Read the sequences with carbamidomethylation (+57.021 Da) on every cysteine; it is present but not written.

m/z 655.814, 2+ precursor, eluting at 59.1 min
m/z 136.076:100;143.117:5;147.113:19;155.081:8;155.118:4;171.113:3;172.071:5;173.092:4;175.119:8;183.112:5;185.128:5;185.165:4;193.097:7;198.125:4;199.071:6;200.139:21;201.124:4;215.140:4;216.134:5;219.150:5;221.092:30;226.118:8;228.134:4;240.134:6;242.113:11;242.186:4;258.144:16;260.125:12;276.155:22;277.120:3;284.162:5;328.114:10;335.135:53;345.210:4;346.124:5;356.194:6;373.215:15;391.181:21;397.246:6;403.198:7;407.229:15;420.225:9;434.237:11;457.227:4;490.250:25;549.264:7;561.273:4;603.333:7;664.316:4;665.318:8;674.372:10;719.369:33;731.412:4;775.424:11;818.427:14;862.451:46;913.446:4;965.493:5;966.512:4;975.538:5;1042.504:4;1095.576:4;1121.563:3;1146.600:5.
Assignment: ESEFVGLDSATR 0.90
Theoretical neutral mass: 1309.6150 Da
Matched intensity: 13%
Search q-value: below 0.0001
Protein: DNA mismatch repair protein MutS (mutS, Q1LPG5)
Location: 300-311
Protein's organism: Cupriavidus metallidurans
Measured neutral mass: 1309.613 Da
Order not shown by the fragments: E1-E3, G6-L7, S9-T11
Interpreted peaks:
y1: 175.119
b2-18: 199.071
b3-18: 328.114
b3: 346.124
y4: 434.237
y5: 549.264
y7: 719.369
y8: 818.427

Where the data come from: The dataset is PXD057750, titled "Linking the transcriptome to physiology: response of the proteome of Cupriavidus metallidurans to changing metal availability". Material from Cupriavidus metallidurans CH34 was analysed. Experimental condition: medium: Tris-buffered mineral salt medium with sodium gluconate. Proteins were cut into peptides with trypsin. Instrument used: Orbitrap Exploris 480. Fragmentation used: HCD.